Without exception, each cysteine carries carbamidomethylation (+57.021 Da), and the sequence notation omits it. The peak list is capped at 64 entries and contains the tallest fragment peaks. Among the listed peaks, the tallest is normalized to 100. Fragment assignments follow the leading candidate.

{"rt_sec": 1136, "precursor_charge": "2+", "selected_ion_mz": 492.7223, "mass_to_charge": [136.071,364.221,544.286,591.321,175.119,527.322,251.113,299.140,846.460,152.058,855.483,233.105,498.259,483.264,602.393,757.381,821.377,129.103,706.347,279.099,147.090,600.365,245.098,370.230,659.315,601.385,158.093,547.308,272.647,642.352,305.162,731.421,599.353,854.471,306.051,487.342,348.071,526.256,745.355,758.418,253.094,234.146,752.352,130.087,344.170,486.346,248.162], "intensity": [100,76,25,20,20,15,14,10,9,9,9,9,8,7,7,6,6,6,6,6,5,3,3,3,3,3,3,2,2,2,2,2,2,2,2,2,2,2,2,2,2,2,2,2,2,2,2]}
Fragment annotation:
m/z 129.103: y1-18
m/z 130.087: y1-17
m/z 248.162: y2
m/z 279.099: b2
m/z 527.322: y5-64
m/z 591.321: y5
m/z 642.352: y6-64
m/z 706.347: y6
m/z 757.381: y7-64
m/z 821.377: y7
Hits:
* YDDPM(ox)VTK (90%)
Formula: C42H65N9O16S
Precursor mass error: +3.1 ppm
Matched intensity: 16%
Backbone bonds with an ion: 4 of 7
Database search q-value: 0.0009
Taxon: Brucella abortus
Residues the ladder does not order: P4-V6, T7-K8

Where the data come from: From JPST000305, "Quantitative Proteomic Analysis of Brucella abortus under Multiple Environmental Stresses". Species sampled: Brucella abortus. Sample conditions: strain: 104-M; material: cells. Protease: trypsin. Analysis was carried out on Q Exactive.